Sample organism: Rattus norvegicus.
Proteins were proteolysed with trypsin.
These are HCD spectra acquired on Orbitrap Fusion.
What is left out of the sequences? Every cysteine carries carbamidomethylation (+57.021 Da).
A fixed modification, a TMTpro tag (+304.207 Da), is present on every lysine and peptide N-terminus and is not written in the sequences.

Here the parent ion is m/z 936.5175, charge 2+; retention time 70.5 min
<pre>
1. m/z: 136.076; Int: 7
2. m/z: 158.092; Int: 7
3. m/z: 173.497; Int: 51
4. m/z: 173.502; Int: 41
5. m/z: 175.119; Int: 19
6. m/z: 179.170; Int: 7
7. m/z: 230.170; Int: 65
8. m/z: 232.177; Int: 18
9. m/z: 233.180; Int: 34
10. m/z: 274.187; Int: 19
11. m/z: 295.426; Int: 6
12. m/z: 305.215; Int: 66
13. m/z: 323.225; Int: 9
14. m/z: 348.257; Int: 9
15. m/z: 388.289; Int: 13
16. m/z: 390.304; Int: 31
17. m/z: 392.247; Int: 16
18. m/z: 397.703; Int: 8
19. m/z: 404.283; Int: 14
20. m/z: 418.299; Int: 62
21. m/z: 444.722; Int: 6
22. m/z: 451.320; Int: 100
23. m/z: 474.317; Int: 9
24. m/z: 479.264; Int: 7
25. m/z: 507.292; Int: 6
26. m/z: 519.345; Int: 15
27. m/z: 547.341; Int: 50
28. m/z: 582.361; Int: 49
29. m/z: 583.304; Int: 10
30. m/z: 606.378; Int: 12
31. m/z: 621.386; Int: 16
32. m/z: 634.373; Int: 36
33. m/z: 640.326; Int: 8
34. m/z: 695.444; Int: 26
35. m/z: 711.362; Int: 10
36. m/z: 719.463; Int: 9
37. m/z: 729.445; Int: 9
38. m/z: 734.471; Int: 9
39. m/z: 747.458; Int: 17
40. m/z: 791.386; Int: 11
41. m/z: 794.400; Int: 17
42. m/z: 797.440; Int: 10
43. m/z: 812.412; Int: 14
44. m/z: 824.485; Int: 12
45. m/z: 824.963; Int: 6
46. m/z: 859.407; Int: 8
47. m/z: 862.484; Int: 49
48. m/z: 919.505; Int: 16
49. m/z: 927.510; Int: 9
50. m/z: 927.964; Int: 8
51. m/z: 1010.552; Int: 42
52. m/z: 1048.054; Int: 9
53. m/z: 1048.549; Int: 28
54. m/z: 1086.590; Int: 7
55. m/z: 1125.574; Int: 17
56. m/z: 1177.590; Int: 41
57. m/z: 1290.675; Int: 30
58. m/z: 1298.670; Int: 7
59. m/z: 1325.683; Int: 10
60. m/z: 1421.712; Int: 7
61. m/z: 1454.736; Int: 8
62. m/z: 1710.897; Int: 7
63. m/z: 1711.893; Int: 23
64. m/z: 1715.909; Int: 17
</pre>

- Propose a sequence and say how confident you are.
  LESLDGEELMK (very strong, 99%)

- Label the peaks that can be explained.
  305.22,tag ion
390.30,a1
418.30,b1
451.32,y1
519.35,a2
547.34,b2
582.36,y2
606.38,a3
634.37,b3
695.44,y3
719.46,a4
729.45,b4-H2O
747.46,b4
824.49,y4
862.48,b5
919.51,b6
927.51,precursor-H2O^2+
1010.55,y6
1048.55,b7
1125.57,y7
1177.59,b8
1290.68,b9
1325.68,y9
1421.71,b10
1454.74,y10

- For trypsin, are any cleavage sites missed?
  No.

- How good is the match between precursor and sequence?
  A theoretical m/z of 936.5176 puts the error at -0.1 ppm.

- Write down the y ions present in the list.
  y1, y2, y3, y4, y6, y7, y9 and y10.

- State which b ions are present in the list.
  b1, b2, b3, b4, b5, b6, b7, b8, b9 and b10.